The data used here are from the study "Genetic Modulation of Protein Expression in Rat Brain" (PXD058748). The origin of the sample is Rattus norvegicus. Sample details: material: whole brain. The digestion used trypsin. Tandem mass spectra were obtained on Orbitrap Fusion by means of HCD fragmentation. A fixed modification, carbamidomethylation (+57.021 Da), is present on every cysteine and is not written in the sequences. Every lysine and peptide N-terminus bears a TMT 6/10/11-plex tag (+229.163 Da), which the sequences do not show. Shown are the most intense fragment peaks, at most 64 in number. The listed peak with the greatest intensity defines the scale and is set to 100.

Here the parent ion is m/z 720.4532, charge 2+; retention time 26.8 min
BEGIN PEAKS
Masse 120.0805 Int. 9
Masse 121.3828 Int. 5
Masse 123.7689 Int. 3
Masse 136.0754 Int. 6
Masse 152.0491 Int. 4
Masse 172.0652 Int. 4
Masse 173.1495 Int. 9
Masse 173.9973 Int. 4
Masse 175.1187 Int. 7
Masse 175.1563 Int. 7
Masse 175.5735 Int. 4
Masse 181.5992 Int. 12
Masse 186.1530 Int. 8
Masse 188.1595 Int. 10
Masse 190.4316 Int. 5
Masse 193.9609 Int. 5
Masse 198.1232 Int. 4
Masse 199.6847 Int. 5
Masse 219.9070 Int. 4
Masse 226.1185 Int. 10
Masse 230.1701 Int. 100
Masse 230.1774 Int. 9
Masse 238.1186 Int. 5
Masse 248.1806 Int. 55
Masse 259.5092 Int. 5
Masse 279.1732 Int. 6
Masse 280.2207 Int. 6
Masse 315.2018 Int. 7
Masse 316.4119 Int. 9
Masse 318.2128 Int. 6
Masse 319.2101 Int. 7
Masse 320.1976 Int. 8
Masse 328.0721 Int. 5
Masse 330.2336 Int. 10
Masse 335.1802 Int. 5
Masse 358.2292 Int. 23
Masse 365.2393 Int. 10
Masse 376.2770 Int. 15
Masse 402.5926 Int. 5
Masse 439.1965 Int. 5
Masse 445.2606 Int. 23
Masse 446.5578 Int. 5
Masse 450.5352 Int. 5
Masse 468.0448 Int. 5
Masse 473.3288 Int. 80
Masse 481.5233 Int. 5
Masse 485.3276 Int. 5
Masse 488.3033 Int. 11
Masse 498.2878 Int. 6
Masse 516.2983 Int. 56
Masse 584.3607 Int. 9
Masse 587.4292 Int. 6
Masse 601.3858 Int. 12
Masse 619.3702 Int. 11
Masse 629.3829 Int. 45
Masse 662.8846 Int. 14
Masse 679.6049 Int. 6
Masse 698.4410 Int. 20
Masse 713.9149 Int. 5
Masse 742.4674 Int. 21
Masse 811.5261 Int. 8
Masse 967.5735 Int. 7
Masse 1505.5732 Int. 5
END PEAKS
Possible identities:
- QSAILPQPK, probability 99%
Chemical formula: C60[13C]8H116N14[15N]2O17; Monoisotopic mass: 1438.8913 Da; Precursor error: +0.3 ppm; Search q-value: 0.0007; Measured neutral mass: 1438.892 Da; Order not shown by the fragments: none
Peak identities:
mz,ion
230.1701,cleaved tag
473.3288,y2
516.2983,b3
629.3829,b4
358.2292,b1
445.2606,b2
742.4674,b5
698.4410,y4
376.2770,y1
601.3858,y3
488.3033,a3
226.1185,internal PQ
330.2336,a1
584.3607,y3-NH3
811.5261,y5
967.5735,b7
498.2878,b3-H2O
198.1232,internal PQ-CO